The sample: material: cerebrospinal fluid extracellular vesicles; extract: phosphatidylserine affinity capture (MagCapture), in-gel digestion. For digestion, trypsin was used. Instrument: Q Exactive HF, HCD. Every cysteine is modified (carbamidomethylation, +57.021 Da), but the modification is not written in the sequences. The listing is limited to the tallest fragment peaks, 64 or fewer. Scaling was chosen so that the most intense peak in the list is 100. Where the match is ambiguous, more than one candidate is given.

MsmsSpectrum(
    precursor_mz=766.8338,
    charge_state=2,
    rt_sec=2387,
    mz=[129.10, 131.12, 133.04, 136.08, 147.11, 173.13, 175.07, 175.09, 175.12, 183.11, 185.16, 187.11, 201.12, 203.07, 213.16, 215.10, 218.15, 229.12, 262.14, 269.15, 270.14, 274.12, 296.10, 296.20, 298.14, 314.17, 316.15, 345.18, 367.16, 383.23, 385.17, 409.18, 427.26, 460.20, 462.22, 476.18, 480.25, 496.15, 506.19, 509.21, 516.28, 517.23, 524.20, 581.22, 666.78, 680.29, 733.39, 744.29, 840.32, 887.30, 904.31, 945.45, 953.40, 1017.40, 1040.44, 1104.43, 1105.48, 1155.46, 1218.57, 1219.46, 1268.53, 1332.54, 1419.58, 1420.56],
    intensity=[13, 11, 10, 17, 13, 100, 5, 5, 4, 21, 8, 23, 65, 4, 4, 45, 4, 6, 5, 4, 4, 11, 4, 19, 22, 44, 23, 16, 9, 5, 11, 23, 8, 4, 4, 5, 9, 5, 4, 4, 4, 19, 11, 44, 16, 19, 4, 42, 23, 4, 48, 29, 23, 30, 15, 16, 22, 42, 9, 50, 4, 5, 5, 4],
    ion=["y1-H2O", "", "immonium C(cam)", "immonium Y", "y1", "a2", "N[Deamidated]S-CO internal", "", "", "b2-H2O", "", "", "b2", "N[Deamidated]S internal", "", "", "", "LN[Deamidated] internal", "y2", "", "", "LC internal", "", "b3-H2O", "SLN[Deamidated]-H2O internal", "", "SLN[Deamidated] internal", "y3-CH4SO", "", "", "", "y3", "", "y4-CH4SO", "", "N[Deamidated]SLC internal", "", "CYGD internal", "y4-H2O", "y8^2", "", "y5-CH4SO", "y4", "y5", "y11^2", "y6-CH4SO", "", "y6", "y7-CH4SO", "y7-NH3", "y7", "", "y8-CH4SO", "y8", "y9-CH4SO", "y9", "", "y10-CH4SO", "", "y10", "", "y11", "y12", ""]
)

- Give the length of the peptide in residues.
  Peptide length = 13 residues.

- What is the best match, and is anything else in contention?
  ISLN[Deamidated]SLCYGDM[Oxidation]DK [very strong]

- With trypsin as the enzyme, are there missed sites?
  No, none.

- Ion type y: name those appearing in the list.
  y1, y2, y3, y4, y5, y6, y7, y8, y9, y10, y11 and y12.